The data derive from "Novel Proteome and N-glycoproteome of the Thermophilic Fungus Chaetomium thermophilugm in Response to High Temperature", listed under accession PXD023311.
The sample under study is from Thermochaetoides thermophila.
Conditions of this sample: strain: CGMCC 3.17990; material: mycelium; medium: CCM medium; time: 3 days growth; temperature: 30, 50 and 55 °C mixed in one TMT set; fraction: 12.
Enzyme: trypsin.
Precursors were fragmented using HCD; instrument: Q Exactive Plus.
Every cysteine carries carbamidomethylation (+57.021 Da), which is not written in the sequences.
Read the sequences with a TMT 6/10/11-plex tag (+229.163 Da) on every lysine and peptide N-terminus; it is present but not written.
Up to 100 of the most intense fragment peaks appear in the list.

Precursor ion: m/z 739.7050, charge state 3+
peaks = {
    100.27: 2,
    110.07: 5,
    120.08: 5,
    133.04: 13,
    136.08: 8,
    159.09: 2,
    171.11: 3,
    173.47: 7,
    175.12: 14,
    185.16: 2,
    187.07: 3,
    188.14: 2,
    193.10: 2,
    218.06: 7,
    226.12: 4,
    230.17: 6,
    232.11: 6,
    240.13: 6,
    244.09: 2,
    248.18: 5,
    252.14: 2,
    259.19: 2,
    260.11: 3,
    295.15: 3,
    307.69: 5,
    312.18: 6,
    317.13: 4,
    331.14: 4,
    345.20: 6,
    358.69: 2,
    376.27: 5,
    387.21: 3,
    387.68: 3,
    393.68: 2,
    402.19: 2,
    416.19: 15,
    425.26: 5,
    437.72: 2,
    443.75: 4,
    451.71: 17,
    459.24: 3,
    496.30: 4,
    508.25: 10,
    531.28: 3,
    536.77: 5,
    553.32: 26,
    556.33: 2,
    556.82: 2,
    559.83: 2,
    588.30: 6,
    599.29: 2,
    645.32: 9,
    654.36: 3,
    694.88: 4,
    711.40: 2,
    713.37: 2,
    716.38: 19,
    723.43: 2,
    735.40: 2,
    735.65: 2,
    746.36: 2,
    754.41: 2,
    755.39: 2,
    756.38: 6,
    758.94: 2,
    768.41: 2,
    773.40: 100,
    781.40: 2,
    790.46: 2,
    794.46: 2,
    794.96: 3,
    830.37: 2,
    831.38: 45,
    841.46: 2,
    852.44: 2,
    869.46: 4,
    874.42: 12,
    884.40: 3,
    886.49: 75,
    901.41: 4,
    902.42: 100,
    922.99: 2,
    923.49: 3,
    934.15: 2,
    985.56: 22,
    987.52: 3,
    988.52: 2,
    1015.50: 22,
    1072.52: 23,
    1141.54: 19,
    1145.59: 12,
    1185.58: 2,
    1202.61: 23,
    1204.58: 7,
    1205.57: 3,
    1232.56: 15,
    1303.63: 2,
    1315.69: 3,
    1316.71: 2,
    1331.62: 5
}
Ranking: {"DWGGEGALGCVLGYGALHR": "99%"}
Mods: only the fixed ones; Chemical formula: C95[13C]4H150N27[15N]O28S; Monoisotopic mass: 2216.1000 Da; Explained intensity: 76%; Cleavages seen: 17 of 18; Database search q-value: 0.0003; Protein match: PDZ GRASP-type domain-containing protein (CTHT_0067440, G0SGT0); Position in protein: 189-207; Organism: Chaetomium thermophilum; Residues whose order the peaks leave open: E5-G6
Assigned peaks:
902.42  b7
773.40  y7
886.49  y8
831.38  b6
553.32  y5
1202.61  y11
1072.52  b9
1015.50  b8
985.56  y9
716.38  y6
1232.56  b10
175.12  y1
133.04  immonium C(cam)
874.42  a7
1145.59  y10
645.32  b4
136.08  immonium Y
218.06  int GC
230.17  intact tag
312.18  y2
588.30  b3
232.11  int CV-CO
345.20  b1
756.38  y7-NH3
425.26  y3
1331.62  b11
110.07  immonium H
496.30  y4
869.46  y8-NH3
443.75  y8++
331.14  int LGC
317.13  int GCV
884.40  b7-H2O
295.15  y2-NH3
531.28  b2
1315.69  y12
260.11  int CV
171.11  int LG
187.07  int GE
387.21  y7++
358.69  y6++
244.09  int GGE
159.09  immonium W
1185.58  y11-NH3
1303.63  a11